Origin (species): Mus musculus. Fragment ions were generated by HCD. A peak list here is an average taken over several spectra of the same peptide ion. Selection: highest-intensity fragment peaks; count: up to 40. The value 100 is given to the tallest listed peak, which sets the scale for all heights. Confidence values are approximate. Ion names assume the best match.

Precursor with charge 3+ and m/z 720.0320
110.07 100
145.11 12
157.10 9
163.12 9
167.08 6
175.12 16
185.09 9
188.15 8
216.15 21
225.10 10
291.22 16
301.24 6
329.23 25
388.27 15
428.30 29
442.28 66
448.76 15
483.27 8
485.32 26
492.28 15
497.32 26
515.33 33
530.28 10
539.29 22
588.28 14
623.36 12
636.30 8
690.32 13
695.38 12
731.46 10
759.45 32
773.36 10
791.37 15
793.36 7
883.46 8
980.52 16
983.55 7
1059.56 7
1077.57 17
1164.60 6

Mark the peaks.
175.12 y1 +R, 442.28 y4 +PGI, 793.36 y7 +PSS(+79.97), 588.28 y11²⁺, 216.15 b1 +(+144.10)-A, 329.23 b2 +I, 428.30 b3 +V, 515.33 b4 +S, 759.45 b6 +PF, 448.76 b7²⁺ +H, 983.55 b8 +S, 492.28 b8²⁺, 695.38 y7-H3PO4, 883.46 y9-H3PO4, 980.52 y10-H3PO4, 1077.57 y11-H3PO4, 539.29 y11-H3PO4²⁺, 1164.60 y12-H3PO4, 497.32 b4-H2O, 483.27 b8-H2O²⁺, 188.15 a1, 301.24 a2, 731.46 a6, 157.10 int. SP-CO, 167.08 int. SP-H2O, 185.09 int. SP, 225.10 int. HS, 110.07 imm H, 145.11 whole tag

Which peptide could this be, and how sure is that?
(+144.10)-AIVSPFHSPPSTPSS(+79.97)PGIR
Match probability: 95%
Competing matches: (+144.10)-AIVSPFHSPPSTPS(+79.97)SPGIR, 5%
Too few site-determining ions to place the modification firmly.